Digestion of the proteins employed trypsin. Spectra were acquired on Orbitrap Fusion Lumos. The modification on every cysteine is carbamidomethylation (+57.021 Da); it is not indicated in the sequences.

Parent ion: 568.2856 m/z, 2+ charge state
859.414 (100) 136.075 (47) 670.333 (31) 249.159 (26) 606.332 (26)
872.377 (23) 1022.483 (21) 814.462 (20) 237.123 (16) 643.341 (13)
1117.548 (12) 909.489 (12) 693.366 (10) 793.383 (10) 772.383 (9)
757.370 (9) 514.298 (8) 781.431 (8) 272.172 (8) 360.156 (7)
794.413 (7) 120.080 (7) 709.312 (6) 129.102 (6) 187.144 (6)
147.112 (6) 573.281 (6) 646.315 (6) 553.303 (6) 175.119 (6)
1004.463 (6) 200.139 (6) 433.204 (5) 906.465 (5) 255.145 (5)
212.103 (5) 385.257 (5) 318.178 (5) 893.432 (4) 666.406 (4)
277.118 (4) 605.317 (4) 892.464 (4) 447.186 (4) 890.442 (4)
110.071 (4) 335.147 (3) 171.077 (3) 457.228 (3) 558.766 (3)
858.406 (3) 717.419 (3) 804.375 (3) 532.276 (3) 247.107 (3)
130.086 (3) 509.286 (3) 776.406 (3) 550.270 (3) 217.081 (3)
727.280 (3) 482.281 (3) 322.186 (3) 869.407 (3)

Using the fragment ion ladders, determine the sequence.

With m/z 568.2856 and charge 2+, the precursor has a neutral mass of 1134.557 Da.

y series read C-terminus first; origin at water plus a proton (19.018):
y1 175.119: +156.101 = R
y2 272.172: +97.053 = P
y3 385.257: +113.085 = L/I
y4 514.298: +129.041 = E
y5 643.341: +129.043 = E
y6 772.383: +129.042 = E
y7 859.414: +87.031 = S
y8 1022.483: +163.069 = Y
From the last y ion to the intact peptide (MH+): 113.08 = L/I

The sequence assigned to this spectrum is LYSEEELPR, and its computed mass is 1134.556 Da. Telling L from I takes more than these masses.

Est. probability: 99%
What each peak is: imm Y at 136.08, y1 at 175.12, internal-SE at 217.08, a2 at 249.16, y2-NH3 at 255.15, y2 at 272.17, y3 at 385.26, y4 at 514.30, y5 at 643.34, y6 at 772.38, y7 at 859.41, y8-H2O at 1004.46, y8 at 1022.48
Probably co-isolated: NLQDALHVAR, charge 2, m/z 568.81; its peaks: y4 at 482.28, y6 at 666.41, y7 at 781.43, y8 at 909.49